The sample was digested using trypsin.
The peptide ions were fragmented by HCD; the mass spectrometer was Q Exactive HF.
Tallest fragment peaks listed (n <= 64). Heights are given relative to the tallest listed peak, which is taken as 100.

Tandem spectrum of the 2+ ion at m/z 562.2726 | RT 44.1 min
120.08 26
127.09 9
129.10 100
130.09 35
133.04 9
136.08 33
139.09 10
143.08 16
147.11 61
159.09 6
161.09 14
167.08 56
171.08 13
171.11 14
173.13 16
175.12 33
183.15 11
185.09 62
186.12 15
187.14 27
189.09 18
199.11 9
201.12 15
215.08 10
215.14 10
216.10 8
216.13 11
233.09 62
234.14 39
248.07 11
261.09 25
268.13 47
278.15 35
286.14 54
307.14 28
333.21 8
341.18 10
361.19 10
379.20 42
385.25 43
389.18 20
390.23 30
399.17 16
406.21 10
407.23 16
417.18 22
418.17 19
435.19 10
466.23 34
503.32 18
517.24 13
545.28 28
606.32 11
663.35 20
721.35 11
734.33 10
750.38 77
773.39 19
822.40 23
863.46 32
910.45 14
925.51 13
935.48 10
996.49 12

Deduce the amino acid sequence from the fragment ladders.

The uncharged mass of the precursor at m/z 562.2726 (2+) is 1122.531 Da.

From a start of water plus a proton (19.018), the y ions read from the C-terminal end:
y1 147.11: +128.09 = K
y2 234.14: +87.03 = S
y3 333.21: +99.07 = V
y4 390.23: +57.02 = G
y5 503.32: +113.09 = L/I
y6 663.35: +160.03 = C(+57.02)
y7 750.38: +87.03 = S
y8 863.46: +113.08 = L/I
Interval from the last y ion to the full peptide (MH+): 260.08 = a gap (could be E + M, in either order)

That gives <260.08>LSC(+57.02)LGVSK; these steps do not settle the rest. L = Leu or Ile.

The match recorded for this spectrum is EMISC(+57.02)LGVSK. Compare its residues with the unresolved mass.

Gap 260.08 -> EM (260.083)
Calculated mass 1122.541 Da; observed 1122.531 Da.

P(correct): 99%
Fragment annotation:
  147.11 y1 +K
  234.14 y2 +S
  333.21 y3 +V
  390.23 y4 +G
  503.32 y5 +L
  663.35 y6 +C(+57.02)
  750.38 y7 +S
  863.46 y8 +I
  261.09 b2 +EM
  129.10 y1-H2O
  130.09 y1-NH3
  216.13 y2-H2O
  233.09 a2
  418.17 internal SC(+57.02)LG
  133.04 imm. C(cam)